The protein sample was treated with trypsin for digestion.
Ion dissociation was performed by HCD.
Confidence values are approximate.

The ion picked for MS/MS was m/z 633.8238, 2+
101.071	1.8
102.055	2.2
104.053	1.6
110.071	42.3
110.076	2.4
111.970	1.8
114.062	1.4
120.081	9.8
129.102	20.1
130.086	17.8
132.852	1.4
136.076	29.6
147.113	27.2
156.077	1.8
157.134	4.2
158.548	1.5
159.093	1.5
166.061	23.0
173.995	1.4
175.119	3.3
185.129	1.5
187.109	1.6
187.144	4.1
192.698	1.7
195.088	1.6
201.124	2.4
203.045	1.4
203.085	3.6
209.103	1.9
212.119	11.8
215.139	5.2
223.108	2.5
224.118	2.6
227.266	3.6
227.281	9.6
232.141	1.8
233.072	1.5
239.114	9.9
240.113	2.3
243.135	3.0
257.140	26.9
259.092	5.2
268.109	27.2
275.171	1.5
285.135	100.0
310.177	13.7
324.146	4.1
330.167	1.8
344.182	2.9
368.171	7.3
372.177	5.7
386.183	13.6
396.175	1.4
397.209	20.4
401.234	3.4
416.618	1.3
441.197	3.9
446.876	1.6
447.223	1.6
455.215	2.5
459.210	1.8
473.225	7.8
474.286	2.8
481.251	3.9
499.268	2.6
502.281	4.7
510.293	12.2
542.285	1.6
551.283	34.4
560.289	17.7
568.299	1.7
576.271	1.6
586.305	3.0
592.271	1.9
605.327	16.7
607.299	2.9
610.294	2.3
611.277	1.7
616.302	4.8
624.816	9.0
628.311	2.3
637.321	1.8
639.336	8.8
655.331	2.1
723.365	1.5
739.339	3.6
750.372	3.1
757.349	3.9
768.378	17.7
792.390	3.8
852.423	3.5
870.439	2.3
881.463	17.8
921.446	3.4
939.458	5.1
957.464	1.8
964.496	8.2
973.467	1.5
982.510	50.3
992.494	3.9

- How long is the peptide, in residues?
  Length: 10 residues.

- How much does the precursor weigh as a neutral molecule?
  1265.633 Da, obtained as 2 × (m/z − 1.00728).

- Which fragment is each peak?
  {"147.113": "y1 +K", "310.177": "y2 +Y", "397.209": "y3 +S", "510.293": "y4 +L", "639.336": "y5 +E", "768.378": "y6 +E", "881.463": "y7 +I", "982.510": "y8 +T", "560.289": "y9++ +H", "285.135": "b2 +FH", "386.183": "b3 +T", "499.268": "b4 +I", "628.311": "b5 +E", "757.349": "b6 +E", "870.439": "b7 +L", "957.464": "b8 +S", "129.102": "y1-H2O", "130.086": "y1-NH3", "750.372": "y6-H2O", "964.496": "y8-H2O", "551.283": "y9-H2O++", "368.171": "b3-H2O", "481.251": "b4-H2O", "610.294": "b5-H2O", "739.339": "b6-H2O", "852.423": "b7-H2O", "939.458": "b8-H2O", "257.140": "a2", "624.816": "precursor-H2O++", "187.144": "internal TI-CO", "201.124": "internal LS", "215.139": "internal TI", "239.114": "internal HT", "243.135": "internal IE", "259.092": "internal EE", "330.167": "internal ELS", "344.182": "internal TIE", "372.177": "internal IEE", "459.210": "internal EELS", "473.225": "internal TIEE", "102.055": "imm. E", "110.071": "imm. H", "120.081": "imm. F", "136.076": "imm. Y"}

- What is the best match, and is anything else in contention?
  FHTIEELSYK
Certainty: 99%

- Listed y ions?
  y1, y2, y3, y4, y5, y6, y7, y8 and y9.

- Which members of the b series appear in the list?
  b2, b3, b4, b5, b6, b7 and b8.